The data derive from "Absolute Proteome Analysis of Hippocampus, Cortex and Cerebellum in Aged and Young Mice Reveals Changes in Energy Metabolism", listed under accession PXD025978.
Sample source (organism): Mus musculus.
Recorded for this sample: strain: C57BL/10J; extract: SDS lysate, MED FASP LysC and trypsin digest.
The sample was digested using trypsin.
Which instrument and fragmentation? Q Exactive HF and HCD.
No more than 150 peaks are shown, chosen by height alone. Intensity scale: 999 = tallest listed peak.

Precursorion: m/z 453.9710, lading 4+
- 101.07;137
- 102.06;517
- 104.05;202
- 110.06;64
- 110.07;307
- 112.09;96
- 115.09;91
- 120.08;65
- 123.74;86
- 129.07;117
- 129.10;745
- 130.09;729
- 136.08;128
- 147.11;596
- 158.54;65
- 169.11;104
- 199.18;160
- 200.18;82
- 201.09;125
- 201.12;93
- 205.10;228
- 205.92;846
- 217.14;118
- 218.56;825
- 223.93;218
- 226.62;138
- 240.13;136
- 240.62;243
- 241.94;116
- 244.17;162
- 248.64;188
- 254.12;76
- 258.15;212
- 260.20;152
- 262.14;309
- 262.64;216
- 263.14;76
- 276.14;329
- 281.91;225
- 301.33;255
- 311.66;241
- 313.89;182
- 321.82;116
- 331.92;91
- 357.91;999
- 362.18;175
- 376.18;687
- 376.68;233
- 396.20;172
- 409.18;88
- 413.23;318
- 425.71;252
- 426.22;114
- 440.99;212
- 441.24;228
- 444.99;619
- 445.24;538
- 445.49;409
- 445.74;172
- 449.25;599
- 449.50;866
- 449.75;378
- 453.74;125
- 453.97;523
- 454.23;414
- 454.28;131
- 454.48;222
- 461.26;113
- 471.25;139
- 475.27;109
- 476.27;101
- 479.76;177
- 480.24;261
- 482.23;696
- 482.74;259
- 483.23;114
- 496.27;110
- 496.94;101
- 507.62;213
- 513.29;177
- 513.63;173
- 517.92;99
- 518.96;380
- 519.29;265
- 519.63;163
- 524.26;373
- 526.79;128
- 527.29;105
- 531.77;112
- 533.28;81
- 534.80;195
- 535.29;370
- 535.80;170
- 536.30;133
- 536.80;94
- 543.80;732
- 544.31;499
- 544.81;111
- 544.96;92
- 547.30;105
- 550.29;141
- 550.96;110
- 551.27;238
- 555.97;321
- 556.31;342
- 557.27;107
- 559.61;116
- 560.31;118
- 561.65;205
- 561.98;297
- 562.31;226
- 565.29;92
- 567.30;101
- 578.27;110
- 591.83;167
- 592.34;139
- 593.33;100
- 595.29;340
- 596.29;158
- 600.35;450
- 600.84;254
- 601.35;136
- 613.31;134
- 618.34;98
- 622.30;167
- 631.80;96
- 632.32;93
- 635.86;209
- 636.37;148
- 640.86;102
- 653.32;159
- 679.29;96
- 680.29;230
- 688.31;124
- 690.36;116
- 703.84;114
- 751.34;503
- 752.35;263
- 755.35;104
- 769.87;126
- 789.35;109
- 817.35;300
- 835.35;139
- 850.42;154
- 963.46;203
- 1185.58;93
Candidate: HRDAAAEVPSRDTMEK
Match confidence: very strong
Formula: C73H121N25O27S
Theoretical neutral mass: 1811.8584 Da
Mass error: -2.0 ppm
Backbone bonds with an ion: 9 of 15
Taxon: Mus musculus
Precursor neutral mass: 1811.855 Da
Order not shown by the fragments: H1-D3, P9-D12, M14-E15
Fragment ions: E immonium = 102.06, M immonium = 104.05, H immonium = 110.07, R-NH3 immonium = 112.09, y1-H2O = 129.10, y1-NH3 = 130.09, y1 = 147.11, b3++ = 205.10, b4++ = 240.62, y2-H2O = 258.15, b5++ = 276.14, b6++ = 311.66, y8+++ = 321.82, b7++ = 376.18, b7++ isotope = 376.68, b8++ = 425.71, p++++ = 453.97, p++++ isotope = 454.23, p++++ 2nd isotope = 454.48, y8++ = 482.23, y8++ isotope = 482.74, y8++ 2nd isotope = 483.23, y9++ = 531.77, b5 = 551.27, internal PSRDT = 557.27, y10++ = 596.29, b6 = 622.30, y11++ = 631.80, b12++ = 653.32, internal PSRDTM = 688.31, b13++ = 703.84, b7 = 751.34, b7 isotope = 752.35, b8 = 850.42, y8 = 963.46